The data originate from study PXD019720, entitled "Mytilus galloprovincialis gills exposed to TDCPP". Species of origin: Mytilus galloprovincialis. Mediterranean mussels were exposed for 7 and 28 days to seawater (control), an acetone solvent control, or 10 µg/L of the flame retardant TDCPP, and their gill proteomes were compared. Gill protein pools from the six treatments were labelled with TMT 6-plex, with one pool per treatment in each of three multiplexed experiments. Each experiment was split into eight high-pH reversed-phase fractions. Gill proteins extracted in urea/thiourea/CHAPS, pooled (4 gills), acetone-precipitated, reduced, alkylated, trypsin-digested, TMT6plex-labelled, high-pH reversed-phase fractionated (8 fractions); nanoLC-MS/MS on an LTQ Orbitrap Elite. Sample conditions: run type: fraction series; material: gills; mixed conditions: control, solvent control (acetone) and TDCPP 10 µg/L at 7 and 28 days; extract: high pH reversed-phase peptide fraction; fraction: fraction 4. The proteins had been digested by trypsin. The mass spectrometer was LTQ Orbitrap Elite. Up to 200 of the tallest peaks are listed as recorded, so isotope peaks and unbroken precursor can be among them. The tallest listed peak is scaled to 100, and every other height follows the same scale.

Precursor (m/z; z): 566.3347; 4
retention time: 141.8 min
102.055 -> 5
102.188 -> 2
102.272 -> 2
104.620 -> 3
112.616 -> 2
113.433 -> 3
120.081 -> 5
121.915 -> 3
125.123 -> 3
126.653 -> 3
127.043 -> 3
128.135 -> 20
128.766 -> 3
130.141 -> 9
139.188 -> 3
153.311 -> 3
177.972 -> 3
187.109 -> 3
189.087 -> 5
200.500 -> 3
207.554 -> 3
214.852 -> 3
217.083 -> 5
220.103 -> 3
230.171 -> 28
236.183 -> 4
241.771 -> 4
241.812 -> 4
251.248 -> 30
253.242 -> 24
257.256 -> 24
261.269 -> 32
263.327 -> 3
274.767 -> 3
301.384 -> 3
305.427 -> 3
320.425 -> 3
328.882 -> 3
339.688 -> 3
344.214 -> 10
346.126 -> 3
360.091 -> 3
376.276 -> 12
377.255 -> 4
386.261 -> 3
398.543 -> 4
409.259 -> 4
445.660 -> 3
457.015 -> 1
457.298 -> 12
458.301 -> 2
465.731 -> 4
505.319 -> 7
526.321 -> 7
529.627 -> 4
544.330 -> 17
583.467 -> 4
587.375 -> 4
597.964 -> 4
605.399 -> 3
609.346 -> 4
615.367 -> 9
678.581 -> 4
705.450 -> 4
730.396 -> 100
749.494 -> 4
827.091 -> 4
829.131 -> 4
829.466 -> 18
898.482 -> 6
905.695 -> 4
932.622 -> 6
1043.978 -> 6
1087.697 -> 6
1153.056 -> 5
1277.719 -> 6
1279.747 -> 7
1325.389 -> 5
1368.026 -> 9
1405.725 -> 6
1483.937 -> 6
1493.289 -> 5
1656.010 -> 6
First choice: [TMT6plex]-NLSADVSEELLK[TMT6plex]EK[TMT6plex], probability 99%
PTMs: a TMT 6/10/11-plex tag on the N-terminus, a TMT 6/10/11-plex tag on K12 and a TMT 6/10/11-plex tag on K14
Formula: C91[13C]12H175N20[15N]3O32
Theoretical neutral mass: 2261.3087 Da
Precursor mass error: +0.4 ppm
Source protein: Heterogeneous nuclear ribonucleoprotein R (MGAL_10B033442, A0A8B6EPK5)
Location: 340-353
Taxon: Mytilus galloprovincialis
Precursor neutral mass: 2261.310 Da
Ion assignments: 102.06 -> immonium E, 128.14 -> reporter ion, 130.14 -> reporter ion, 230.17 -> cleaved tag, 344.21 -> b1, 346.13 -> internal SEE, 376.28 -> y1, 457.30 -> b2, 458.30 -> b2 isotope, 505.32 -> y2, 526.32 -> b3-H2O, 544.33 -> b3, 587.38 -> a4, 615.37 -> b4, 730.40 -> b5, 829.47 -> b6, 898.48 -> b7-H2O